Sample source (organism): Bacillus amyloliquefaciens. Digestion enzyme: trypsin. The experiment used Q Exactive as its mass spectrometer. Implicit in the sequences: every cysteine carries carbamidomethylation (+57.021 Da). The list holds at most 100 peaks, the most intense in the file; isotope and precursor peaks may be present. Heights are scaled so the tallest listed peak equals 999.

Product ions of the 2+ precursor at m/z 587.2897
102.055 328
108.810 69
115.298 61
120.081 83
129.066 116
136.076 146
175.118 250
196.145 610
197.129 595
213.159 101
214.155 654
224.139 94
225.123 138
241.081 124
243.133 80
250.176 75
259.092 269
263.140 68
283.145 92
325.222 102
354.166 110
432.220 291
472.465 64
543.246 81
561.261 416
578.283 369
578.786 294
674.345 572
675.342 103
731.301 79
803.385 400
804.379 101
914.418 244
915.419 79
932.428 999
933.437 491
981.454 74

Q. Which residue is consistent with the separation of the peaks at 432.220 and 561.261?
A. Taking the difference yields 129.041, in agreement with glutamate (E), residue mass 129.043.

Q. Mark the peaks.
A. y1 +R at 175.118 | y3 +QE at 432.220 | y4 +E at 561.261 | y5 +L at 674.345 | y6 +E at 803.385 | y7 +E at 932.428 | y4-H2O at 543.246 | y7-H2O at 914.418 | b2-H2O at 224.139 | b2-NH3 at 225.123 | b3-NH3 at 354.166 | b8-H2O at 981.454 | a2 at 214.155 | precursor-H2O²⁺ at 578.283 | int(EE-H2O) at 241.081 | int(IE) at 243.133 | int(EE) at 259.092 | imm(E) at 102.055 | precursor-H2O²⁺+i at 578.786 | y7-H2O+i at 915.419 | y7+i at 933.437

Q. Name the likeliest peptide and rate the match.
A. QIEELEQER
Assignment confidence: 99%

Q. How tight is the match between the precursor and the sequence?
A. Computed m/z 587.2909, giving -2.1 ppm error.